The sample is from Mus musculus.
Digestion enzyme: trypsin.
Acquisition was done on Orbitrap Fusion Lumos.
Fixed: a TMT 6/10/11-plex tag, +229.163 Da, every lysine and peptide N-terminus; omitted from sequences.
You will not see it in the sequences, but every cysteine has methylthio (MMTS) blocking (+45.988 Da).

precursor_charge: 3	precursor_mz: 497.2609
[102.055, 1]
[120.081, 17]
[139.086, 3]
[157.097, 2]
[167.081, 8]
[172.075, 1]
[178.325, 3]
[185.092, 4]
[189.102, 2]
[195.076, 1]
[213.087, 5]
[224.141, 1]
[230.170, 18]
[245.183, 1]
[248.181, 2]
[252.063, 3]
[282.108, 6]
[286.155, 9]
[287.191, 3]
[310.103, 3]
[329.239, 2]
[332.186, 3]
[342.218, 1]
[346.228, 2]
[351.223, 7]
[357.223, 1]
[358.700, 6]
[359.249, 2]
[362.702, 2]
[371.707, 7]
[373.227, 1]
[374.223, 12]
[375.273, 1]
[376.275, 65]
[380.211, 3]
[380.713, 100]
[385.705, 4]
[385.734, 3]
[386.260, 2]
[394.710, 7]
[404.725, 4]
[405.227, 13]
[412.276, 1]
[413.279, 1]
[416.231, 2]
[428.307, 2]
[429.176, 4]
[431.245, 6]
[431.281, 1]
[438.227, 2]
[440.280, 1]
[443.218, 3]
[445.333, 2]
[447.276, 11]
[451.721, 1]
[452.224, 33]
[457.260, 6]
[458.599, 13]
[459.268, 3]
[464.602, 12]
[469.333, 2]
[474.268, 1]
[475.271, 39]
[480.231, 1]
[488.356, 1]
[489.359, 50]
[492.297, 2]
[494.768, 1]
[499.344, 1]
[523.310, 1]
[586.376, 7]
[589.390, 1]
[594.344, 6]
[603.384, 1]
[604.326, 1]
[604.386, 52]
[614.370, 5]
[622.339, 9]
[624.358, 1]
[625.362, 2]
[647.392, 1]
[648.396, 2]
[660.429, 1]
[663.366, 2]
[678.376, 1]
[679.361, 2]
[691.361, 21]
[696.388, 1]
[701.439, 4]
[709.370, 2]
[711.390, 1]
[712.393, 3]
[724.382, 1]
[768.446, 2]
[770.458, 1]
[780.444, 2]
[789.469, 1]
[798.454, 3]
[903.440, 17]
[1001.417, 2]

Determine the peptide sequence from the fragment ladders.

For precursor m/z 497.2609 and charge 3+: neutral mass 1488.761 Da.

The y-ion series, read from the C-terminus, with a start of 19.018 (water plus a proton):
y1 376.275: +357.257 = K(+229.16)
y2 489.359: +113.084 = L/I
y3 604.386: +115.027 = D
y4 701.439: +97.053 = P
Subtracting the last y ion from MH+: 788.33 = a stretch of undetermined residues

b ladder (N-terminus first), start = proton (1.007):
b1 287.191: +286.184 = G with the terminal +229.16
b2 374.223: +87.032 = S
b3 475.271: +101.048 = T
b4 622.339: +147.068 = F
b? 1001.417: +379.078 = a stretch of undetermined residues
Between the last b ion and the whole peptide (MH+ - H2O): 470.34 = maybe K(+229.16) + L/I; order not shown

From b 622.339, y 701.439 and the neutral mass: 167.00 = S(+79.97)

Matched peptide: GSTFS(+79.97)PDLK. Calculated mass: 1488.763 Da. Note that the steps do not separate L from I.

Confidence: very strong
Fragment annotation:
376.275	y1
604.386	y3
489.359	y2
475.271	b3
691.361	b5-H3PO4
230.170	intact tag
903.440	b7-H3PO4
120.081	immonium F
464.602	prec-H3PO4+++
374.223	b2
447.276	a3
622.339	b4
586.376	y3-H2O
351.223	y4++
594.344	a4
457.260	b3-H2O
213.087	internal PD
185.092	internal PD-CO
701.439	y4
459.268	y6-H3PO4++
287.191	b1
385.734	y5-H3PO4++
1001.417	b7
359.249	y1-NH3
346.228	a2
342.218	y4-H2O++
604.326	b4-H2O
245.183	y2++
770.458	y5-H3PO4